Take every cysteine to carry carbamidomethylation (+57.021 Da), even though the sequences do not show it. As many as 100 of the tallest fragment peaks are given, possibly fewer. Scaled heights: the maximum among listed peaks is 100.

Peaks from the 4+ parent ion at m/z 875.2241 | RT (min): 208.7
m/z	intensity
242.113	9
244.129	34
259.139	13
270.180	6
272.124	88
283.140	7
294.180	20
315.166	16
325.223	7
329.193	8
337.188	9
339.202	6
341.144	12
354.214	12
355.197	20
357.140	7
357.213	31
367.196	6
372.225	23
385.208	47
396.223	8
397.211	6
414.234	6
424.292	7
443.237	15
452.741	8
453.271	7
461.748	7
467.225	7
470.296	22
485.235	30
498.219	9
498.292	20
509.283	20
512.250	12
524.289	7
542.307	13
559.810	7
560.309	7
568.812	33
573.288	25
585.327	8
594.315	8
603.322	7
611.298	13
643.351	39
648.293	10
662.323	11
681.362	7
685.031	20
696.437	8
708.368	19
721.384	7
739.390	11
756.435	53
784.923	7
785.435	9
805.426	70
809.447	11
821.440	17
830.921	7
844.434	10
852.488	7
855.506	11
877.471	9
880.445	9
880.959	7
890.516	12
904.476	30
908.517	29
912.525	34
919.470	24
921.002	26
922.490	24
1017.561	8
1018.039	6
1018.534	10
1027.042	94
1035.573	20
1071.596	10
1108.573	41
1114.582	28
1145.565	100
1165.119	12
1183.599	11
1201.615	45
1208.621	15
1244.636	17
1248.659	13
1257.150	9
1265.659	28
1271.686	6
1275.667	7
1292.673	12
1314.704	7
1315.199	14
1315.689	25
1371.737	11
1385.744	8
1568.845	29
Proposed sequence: N[Deamidated]GVILSK[Carbamyl]LVNSLYPDGSKPVKVPENPPSMVFK [99%]
Elemental formula: C159H257N39O47S | Monoisotopic mass: 3496.8640 Da | Explained intensity: 61% | Backbone bonds with an ion: 20 of 31 | From protein: Transgelin (TAGLN, Q01995)
What each peak is: 244.13 a3; 259.14 internal SK[Carbamyl]; 270.18 internal GVI; 272.12 b3; 294.18 y2; 315.17 internal NSL; 325.22 internal KPV; 341.14 internal PEN; 354.21 internal LSK[Carbamyl]-H2O; 357.14 internal PDGS; 357.21 a4; 367.20 b4-H2O; 372.23 internal LSK[Carbamyl]; 385.21 b4; 414.23 internal LVNS; 424.29 internal PVKV; 470.30 a5; 485.24 internal PDGSK; 498.29 b5; 512.25 internal PPSMV; 524.29 y4; 573.29 y10(2+); 585.33 b6; 685.03 y19(3+); 708.37 y6; 739.39 y20(3+); 756.44 b7; 784.92 y14(2+); 805.43 y7; 852.49 b8-NH3; 919.47 y8; 921.00 y17(2+); 1018.04 y19-H2O(2+); 1018.53 y19-NH3(2+); 1027.04 y19(2+); 1108.57 y20(2+); 1145.57 y10; 1165.12 y21(2+); 1208.62 y22(2+); 1244.64 y11; 1257.15 y23-NH3(2+); 1265.66 y23(2+); 1315.20 y24(2+); 1315.69 y24(2+) iso1; 1371.74 y25(2+); 1568.85 y14

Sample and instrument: Origin (species): Homo sapiens. Sample conditions: material: saphenous vein tissue; clinical group: varicose vein; extract: 0.5 M NaCl extract. The enzyme used for digestion was trypsin. Fragmentation was done with HCD.